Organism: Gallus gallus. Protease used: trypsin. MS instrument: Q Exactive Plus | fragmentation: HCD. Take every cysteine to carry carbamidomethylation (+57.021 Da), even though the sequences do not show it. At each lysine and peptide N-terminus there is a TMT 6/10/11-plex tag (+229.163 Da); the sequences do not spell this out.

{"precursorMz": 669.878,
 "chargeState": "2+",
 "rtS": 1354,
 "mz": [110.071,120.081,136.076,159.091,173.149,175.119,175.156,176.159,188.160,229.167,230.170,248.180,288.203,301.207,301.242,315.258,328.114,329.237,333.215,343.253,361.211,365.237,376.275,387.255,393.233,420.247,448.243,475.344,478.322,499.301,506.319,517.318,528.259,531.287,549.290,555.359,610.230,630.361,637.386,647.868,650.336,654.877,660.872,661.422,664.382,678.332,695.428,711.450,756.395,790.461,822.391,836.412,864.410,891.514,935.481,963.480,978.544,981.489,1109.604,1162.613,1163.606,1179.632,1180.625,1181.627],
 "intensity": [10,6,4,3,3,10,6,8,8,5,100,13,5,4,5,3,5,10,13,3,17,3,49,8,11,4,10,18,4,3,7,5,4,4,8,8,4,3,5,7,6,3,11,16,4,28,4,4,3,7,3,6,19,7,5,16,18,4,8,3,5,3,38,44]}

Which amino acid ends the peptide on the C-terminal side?
K (lysine).

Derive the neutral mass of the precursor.
M = (m/z − 1.00728) × 2 = 1337.741 Da.

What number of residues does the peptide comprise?
Length: 7 residues.

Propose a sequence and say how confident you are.
MSTEWVK 99%

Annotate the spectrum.
imm. W = 159.09; intact tag = 230.17; a1+ = 333.22; b1+ = 361.21; y1+ = 376.28; a2+ = 420.25; b2+ = 448.24; y2+ = 475.34; b3+ = 549.29; a4+ = 650.34; precursor-H2O++ = 660.87; y3+ = 661.42; b4+ = 678.33; y4+ = 790.46; a5+ = 836.41; b5+ = 864.41; y5+ = 891.51; a6+ = 935.48; b6+ = 963.48; y6+ = 978.54

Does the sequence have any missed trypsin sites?
Missed cleavages: none.

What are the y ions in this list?
y1, y2, y3, y4, y5 and y6.

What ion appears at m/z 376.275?
At m/z 376.275: y1+, corresponding to the last residue (K), charge 1+.